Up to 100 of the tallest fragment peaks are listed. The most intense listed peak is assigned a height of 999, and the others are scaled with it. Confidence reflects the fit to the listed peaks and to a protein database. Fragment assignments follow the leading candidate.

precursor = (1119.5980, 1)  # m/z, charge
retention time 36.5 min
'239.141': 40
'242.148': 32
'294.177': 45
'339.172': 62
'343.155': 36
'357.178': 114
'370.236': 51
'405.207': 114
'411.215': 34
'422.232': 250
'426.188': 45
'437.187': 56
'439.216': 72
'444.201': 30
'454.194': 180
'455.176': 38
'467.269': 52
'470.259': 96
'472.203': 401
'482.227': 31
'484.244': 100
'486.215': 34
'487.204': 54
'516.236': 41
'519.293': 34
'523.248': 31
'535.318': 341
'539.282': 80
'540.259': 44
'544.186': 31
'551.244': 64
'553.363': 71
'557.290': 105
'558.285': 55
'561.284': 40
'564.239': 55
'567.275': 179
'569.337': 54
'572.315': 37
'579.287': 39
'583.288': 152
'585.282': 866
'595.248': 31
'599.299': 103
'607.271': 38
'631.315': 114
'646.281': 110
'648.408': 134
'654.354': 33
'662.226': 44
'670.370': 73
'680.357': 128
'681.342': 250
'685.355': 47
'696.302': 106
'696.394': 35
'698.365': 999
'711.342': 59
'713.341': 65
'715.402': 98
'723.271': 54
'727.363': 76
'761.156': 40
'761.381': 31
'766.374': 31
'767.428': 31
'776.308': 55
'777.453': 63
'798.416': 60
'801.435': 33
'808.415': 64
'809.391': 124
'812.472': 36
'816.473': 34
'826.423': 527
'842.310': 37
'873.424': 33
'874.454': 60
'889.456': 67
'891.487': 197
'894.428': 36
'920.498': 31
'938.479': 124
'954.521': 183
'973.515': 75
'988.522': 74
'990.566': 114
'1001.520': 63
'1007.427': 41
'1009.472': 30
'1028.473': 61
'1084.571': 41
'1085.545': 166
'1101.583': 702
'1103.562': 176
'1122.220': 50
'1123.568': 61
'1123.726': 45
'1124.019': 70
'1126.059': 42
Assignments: 294.177 -> y2 +KF, 422.232 -> y3 +Q, 535.318 -> y4 +L, 648.408 -> y5 +L, 777.453 -> y6 +E, 891.487 -> y7 +N, 990.566 -> y8 +V, 343.155 -> b3 +EVN, 472.203 -> b4 +E, 585.282 -> b5 +L, 698.365 -> b6 +L, 826.423 -> b7 +Q, 954.521 -> b8 +K, 874.454 -> y7-NH3, 973.515 -> y8-NH3, 454.194 -> b4-H2O, 455.176 -> b4-NH3, 567.275 -> b5-H2O, 680.357 -> b6-H2O, 681.342 -> b6-NH3, 808.415 -> b7-H2O, 809.391 -> b7-NH3, 444.201 -> a4, 557.290 -> a5, 670.370 -> a6, 1101.583 -> precursor-H2O, 242.148 -> int(LQ), 357.178 -> int(NEL), 370.236 -> int(LQK), 470.259 -> int(NELL), 558.285 -> a5 iso1
Candidate: EVNELLQKF
Certainty: near certain
PTMs: none; Theoretical neutral mass: 1118.5972 Da; Precursor error: -5.8 ppm; Bonds covered: 8 of 8; From protein: Ankycorbin (RAI14, Q9P0K7); Precursor neutral mass: 1118.591 Da; Order taken from the database: none

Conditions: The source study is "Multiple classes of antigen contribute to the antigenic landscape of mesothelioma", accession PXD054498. Source species: Homo sapiens. Conditions of this sample: material: pleural effusion cells; clinical group: epithelioid malignant pleural mesothelioma; extract: HLA class I peptides (W6/32 immunoprecipitation). Protease: none. Spectra were acquired on Bruker Daltonics timsTOF series.